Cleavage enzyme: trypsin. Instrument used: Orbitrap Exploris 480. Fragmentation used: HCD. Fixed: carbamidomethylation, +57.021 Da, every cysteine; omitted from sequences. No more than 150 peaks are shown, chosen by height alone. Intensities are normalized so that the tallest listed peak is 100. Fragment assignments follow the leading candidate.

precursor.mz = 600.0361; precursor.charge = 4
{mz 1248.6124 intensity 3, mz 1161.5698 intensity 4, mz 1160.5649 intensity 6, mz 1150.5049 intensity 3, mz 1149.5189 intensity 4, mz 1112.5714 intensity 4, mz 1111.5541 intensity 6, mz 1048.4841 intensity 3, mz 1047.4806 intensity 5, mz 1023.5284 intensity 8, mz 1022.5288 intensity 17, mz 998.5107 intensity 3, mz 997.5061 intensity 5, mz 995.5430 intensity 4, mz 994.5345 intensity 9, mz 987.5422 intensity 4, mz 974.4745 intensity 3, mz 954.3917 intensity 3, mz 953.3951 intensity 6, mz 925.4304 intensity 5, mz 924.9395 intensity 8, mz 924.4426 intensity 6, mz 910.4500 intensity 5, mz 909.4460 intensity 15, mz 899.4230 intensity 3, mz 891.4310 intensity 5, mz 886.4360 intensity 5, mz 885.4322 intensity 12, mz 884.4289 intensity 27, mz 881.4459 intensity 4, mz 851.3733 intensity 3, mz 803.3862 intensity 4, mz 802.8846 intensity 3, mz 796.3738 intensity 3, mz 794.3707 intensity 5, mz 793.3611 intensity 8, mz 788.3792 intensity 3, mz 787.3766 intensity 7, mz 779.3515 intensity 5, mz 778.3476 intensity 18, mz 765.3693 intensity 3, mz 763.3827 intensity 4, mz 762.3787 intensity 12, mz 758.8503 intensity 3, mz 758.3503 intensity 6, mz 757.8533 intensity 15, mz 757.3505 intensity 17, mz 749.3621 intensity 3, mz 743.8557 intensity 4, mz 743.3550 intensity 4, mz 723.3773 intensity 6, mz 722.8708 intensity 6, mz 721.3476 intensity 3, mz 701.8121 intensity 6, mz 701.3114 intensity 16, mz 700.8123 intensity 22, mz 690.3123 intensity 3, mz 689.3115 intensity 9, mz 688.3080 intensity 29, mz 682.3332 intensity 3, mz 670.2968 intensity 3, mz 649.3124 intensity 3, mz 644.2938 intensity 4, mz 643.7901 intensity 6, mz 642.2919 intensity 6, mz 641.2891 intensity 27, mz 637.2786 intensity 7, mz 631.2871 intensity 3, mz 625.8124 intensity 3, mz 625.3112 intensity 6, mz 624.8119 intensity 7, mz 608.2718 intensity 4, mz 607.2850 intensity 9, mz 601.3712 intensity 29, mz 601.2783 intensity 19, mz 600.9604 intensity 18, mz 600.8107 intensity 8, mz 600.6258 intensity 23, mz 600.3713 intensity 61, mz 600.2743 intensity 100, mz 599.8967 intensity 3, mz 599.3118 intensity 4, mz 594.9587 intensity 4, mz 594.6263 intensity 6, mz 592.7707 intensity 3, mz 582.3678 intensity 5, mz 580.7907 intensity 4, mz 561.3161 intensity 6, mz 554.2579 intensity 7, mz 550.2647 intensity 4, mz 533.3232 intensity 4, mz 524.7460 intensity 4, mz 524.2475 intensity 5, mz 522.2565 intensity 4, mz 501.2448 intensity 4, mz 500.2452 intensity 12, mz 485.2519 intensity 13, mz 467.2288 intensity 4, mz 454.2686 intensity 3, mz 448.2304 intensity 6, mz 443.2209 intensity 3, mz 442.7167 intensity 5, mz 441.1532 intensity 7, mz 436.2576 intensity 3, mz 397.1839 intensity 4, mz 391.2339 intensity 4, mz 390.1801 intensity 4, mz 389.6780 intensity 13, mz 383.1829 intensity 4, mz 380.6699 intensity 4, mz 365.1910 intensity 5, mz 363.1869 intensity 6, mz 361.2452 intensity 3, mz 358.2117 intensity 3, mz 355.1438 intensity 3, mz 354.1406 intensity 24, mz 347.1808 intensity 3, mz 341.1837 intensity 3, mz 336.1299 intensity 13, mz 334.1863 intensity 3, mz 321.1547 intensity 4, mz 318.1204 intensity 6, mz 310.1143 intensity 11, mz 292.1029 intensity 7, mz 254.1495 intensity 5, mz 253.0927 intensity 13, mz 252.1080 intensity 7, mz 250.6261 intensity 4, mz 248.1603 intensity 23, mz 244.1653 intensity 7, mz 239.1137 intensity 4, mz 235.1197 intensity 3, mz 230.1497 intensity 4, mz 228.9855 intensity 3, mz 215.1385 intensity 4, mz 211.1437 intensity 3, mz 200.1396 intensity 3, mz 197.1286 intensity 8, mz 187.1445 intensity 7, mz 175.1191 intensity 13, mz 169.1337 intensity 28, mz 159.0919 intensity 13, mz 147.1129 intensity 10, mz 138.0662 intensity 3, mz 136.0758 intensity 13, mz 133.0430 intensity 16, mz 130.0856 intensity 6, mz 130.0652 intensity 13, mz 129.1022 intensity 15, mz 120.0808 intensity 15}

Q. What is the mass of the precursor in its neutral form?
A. Mass (neutral) 2396.115 Da, computed as (m/z − 1.00728) × 4.

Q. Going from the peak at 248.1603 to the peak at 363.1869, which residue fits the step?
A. Taking the difference yields 115.0266, in agreement with aspartate (D), residue mass 115.0269.

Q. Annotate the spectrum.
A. 129.1022 (y1-18) | 130.0856 (y1-17) | 133.0430 (imm(C(cam))) | 147.1129 (y1) | 159.0919 (imm(W)) | 230.1497 (y2-18) | 248.1603 (y2) | 250.6261 (y4^2) | 254.1495 (int. PVG) | 334.1863 (int. HPV) | 336.1299 (b3-18) | 354.1406 (b3) | 355.1438 (b3 iso1) | 363.1869 (y3) | 365.1910 (int. HNL) | 397.1839 (b7^2) | 441.1532 (int. GMHD) | 442.7167 (y8^2) | 443.2209 (y8^2 iso1) | 448.2304 (int. PVHN) | 500.2452 (y4) | 501.2448 (y4 iso1) | 550.2647 (b5) | 561.3161 (int. PVHNL) | 607.2850 (b6) | 624.8119 (y11^2) | 625.3112 (y11^2 iso1) | 625.8124 (y11^2 iso2) | 631.2871 (y5) | 637.2786 (int. PVGMHD) | 643.7901 (b11^2) | 644.2938 (b11^2 iso1) | 670.2968 (y6-18) | 688.3080 (y6) | 689.3115 (y6 iso1) | 690.3123 (y6 iso2) | 700.8123 (b12^2) | 701.3114 (b12^2 iso1) | 701.8121 (b12^2 iso2) | 722.8708 (y13^2) | 723.3773 (y13^2 iso1) | 757.3505 (b13^2) | 757.8533 (b13^2 iso1) | 758.3503 (b13^2 iso2) | 758.8503 (b13^2 iso3) | 765.3693 (a7) | 787.3766 (y7) | 788.3792 (y7 iso1) | 793.3611 (b7) | 794.3707 (b7 iso1) | 802.8846 (y14^2) | 803.3862 (y14^2 iso1) | 884.4289 (y8) | 885.4322 (y8 iso1) | 886.4360 (y8 iso2) | 924.4426 (y16^2) | 924.9395 (y16^2 iso1) | 953.3951 (b8) | 954.3917 (b8 iso1) | 997.5061 (y9) | 998.5107 (y9 iso1) | 1111.5541 (y10) | 1149.5189 (b10) | 1248.6124 (y11)

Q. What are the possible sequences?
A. DTHPVGWCPVHNLPVGMHDTK
Estimated probability: 0.99

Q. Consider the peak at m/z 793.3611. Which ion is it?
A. For m/z 793.3611, the assignment is b7: the first 7 residues (DTHPVGW), charge 1+.

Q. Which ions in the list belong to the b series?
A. b3, b5, b6, b7, b8, b10, b11, b12 and b13.

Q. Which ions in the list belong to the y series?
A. y1, y2, y3, y4, y5, y6, y7, y8, y9, y10, y11, y13, y14 and y16.

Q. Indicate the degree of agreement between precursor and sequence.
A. Against the calculated m/z of 600.0361, the error is 0.0 ppm.